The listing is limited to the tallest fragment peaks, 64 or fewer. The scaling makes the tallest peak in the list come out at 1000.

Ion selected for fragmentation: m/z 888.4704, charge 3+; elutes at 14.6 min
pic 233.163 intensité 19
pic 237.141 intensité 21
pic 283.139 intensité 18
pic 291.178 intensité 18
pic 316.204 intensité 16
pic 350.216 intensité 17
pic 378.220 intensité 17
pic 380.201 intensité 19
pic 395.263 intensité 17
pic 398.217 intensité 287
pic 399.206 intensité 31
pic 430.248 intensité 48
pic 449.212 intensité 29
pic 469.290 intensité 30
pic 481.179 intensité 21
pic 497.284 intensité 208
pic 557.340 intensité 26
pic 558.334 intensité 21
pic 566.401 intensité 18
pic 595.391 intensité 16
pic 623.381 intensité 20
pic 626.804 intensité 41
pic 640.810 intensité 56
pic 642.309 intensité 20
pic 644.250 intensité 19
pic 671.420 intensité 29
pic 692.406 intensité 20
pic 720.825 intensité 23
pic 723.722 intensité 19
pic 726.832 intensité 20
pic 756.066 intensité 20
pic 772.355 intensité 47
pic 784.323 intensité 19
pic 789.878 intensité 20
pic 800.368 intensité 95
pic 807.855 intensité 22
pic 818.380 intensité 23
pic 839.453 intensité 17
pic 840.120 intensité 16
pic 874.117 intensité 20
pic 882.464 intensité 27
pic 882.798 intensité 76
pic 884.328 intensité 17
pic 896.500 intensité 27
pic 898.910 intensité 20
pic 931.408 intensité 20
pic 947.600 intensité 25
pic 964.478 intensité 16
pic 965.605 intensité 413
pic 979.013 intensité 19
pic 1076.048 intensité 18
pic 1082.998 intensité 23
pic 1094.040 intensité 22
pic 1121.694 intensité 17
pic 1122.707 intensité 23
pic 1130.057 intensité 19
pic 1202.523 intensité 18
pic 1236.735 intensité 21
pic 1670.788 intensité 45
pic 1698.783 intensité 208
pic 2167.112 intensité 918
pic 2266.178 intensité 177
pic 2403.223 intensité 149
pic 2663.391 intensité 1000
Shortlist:
* FLHVPDTFEGHFDGVPVVLKGPQK	good, 90%
Mods: none; Mass error: -0.5 ppm; Explained intensity: 82%; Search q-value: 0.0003; Order not shown by the fragments: F1-L2, P5-H11, P16-L19, K20-K24
Fragment ions:
* 2663.391 = p
* 2167.112 = y20
* 965.605 = y9
* 398.217 = b3
* 497.284 = b4
* 1698.783 = b15
* 2266.178 = y21
* 2403.223 = y22
* 800.368 = b14++
* 882.798 = p-NH3+++
* 640.810 = b11++
* 1670.788 = a15
* 469.290 = a4
* 449.212 = int(HVPD)
* 882.464 = p-H2O+++
* 557.340 = y5
* 1236.735 = y12
* 692.406 = y13++
* 756.066 = y21+++
* 233.163 = a2
* 380.201 = b3-H2O
* 283.139 = int(GPQ)
* 350.216 = int(LHV)
* 1121.694 = y11
* 395.263 = int(VPVV)

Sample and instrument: Digestion: trypsin.